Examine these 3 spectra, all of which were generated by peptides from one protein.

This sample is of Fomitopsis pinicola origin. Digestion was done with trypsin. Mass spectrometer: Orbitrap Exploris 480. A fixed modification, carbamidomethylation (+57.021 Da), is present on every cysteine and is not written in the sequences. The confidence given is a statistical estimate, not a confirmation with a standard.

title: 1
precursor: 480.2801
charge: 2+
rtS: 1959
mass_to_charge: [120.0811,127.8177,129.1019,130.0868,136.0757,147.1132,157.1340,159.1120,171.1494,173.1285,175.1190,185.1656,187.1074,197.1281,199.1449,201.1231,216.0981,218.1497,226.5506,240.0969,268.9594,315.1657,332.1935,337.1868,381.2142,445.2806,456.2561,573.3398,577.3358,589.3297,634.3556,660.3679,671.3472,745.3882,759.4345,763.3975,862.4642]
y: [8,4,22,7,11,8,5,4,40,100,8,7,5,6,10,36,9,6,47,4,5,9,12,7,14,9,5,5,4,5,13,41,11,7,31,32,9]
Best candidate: SLVSQLNAK
Est. probability: 0.99
Peak labels: 147.1132 (y1+ +K); 218.1497 (y2+ +A); 332.1935 (y3+ +N); 445.2806 (y4+ +L); 573.3398 (y5+ +Q); 660.3679 (y6+ +S); 759.4345 (y7+ +V); 201.1231 (b2+ +SL); 129.1019 (y1-H2O+); 130.0868 (y1-NH3+); 315.1657 (y3-NH3+); 173.1285 (a2+); 159.1120 (int(VS-CO)); 187.1074 (int(VS)); 216.0981 (int(SQ))
Likely interfering peptide: VVEGPVFSK (2+), giving 199.1449 (b2+); 381.2142 (y3+); 577.3358 (y5+); 634.3556 (y6+); 763.3975 (y7+); 862.4642 (y8+)

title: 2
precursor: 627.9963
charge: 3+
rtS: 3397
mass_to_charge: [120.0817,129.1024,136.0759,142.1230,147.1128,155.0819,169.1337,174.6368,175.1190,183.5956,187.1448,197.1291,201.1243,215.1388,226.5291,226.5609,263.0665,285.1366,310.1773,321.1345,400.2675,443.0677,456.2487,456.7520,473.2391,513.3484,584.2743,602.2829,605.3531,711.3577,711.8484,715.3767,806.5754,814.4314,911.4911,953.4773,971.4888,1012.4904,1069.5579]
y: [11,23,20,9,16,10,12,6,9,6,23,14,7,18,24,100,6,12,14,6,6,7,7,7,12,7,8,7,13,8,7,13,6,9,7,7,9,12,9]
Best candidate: LTVFHSQTGPVIEYYK
Est. probability: 0.99
Peak labels: 147.1128 (y1+ +K); 310.1773 (y2+ +Y); 473.2391 (y3+ +Y); 602.2829 (y4+ +E); 715.3767 (y5+ +I); 814.4314 (y6+ +V); 911.4911 (y7+ +P); 456.2487 (y7++); 1069.5579 (y9+ +TG); 711.3577 (y12++ +HSQ); 215.1388 (b2+ +LT); 971.4888 (b9+); 129.1024 (y1-H2O+); 584.2743 (y4-H2O+); 197.1291 (b2-H2O+); 953.4773 (b9-H2O+); 187.1448 (a2+); 155.0819 (int(GP)); 201.1243 (int(TV)); 285.1366 (int(FH)); 120.0817 (F immonium); 136.0759 (Y immonium); 456.7520 (y7++ M+1)

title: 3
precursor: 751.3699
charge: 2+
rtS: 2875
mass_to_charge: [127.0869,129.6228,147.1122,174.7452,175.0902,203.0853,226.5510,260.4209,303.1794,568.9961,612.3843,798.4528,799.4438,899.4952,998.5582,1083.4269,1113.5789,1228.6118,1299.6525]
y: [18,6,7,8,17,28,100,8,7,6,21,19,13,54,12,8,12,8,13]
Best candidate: AMADDVTGEPLVQR
Est. probability: 0.99
Peak labels: 303.1794 (y2+ +QR); 612.3843 (y5+ +PLV); 798.4528 (y7+ +GE); 899.4952 (y8+ +T); 998.5582 (y9+ +V); 1113.5789 (y10+ +D); 1228.6118 (y11+ +D); 1299.6525 (y12+ +A); 203.0853 (b2+ +AM); 175.0902 (a2+)

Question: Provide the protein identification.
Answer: Adenylate kinase (ADK1, S8EQC0, Fomitopsis schrenkii).

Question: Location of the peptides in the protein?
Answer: SLVSQLNAK (12-20), AMADDVTGEPLVQR (188-201), LTVFHSQTGPVIEYYK (213-228).

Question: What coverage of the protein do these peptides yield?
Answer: 39 of its 260 residues (15%).